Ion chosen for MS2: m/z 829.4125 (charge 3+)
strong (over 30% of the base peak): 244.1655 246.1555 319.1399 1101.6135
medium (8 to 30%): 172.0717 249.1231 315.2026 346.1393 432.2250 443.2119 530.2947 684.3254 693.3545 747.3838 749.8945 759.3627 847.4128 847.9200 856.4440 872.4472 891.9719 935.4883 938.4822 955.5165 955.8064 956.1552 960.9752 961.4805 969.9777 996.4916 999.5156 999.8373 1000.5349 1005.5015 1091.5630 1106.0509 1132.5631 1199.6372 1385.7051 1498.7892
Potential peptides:
1. EFSLAGGIW[Dioxidation]HGRAEGLQVGQDAR: 0.35
2. something unlisted: 0.65
Measured neutral mass: 2485.216 Da
Peaks accounted for: y2 (246.1555); a2 (249.1231); b3-H2O (346.1393); y14++ (747.3838); y15-H2O++ (847.4128); y15-NH3++ (847.9200); y18-H2O++ (960.9752); y18-NH3++ (961.4805); y18++ (969.9777); y19-H2O++ (996.4916); y19++ (1005.5015)

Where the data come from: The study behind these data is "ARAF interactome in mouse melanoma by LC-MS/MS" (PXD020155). The material is from Mus musculus. Conditions of this sample: strain: NRAS-mutated mouse melanoma cells; material: cultured melanoma cells; medium: HAM F-12 with 10% fetal bovine serum; extract: anti-ARAF immunoprecipitation, on-bead tryptic digest. Enzymatic digestion was performed using trypsin. Fragmentation by HCD; spectra measured on Q Exactive HF-X.